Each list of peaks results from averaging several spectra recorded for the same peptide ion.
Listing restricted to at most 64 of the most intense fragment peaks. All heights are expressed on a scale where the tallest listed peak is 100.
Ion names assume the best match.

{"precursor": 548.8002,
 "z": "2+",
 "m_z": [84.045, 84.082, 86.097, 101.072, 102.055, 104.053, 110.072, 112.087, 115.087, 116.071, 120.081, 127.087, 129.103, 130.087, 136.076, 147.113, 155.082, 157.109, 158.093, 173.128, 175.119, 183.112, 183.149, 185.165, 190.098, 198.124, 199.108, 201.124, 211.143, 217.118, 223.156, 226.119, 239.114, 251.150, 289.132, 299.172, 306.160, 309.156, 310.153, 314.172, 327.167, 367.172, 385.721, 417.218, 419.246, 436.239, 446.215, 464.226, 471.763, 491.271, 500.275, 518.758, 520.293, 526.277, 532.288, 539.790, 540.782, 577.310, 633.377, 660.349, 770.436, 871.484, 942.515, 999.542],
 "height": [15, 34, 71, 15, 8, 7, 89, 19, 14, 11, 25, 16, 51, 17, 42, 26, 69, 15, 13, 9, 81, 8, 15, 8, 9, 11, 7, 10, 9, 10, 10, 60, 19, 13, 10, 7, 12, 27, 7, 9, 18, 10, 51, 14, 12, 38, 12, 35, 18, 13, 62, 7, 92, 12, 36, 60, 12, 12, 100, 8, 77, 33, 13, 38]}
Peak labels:
- 175.119: y(1)
- 306.160: y(2)
- 419.246: y(3)
- 520.293: y(4)
- 633.377: y(5)
- 770.436: y(6)
- 385.721: y(6)++
- 871.484: y(7)
- 942.515: y(8)
- 471.763: y(8)++
- 999.542: y(9)
- 500.275: y(9)++
- 155.082: b(2)
- 226.119: b(3)
- 327.167: b(4)
- 464.226: b(5)
- 577.310: b(6)
- 157.109: y(1)-H2O
- 158.093: y(1)-NH3
- 289.132: y(2)-NH3
- 491.271: y(9)-H2O++
- 309.156: b(4)-H2O
- 446.215: b(5)-H2O
- 660.349: b(7)-H2O
- 127.087: a(2)
- 198.124: a(3)
- 299.172: a(4)
- 223.156: int. HI-CO
- 239.114: int. TH
- 251.150: int. HI
- 310.153: int. ATH
- 367.172: int. GATH
- 86.097: L/I immonium
- 104.053: M immonium
- 110.072: H immonium
- 112.087: R-NH3 immonium
Suggested sequence: PGATHITIMR, probability 0.99
Modified residues: none | Calculated monoisotopic mass: 1095.5859 Da | Intensity explained: 69% | Backbone bonds with an ion: 9 of 9 | Order not fixed by the main ion series: none

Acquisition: Sample source (organism): Escherichia coli. Peptides were fragmented with HCD.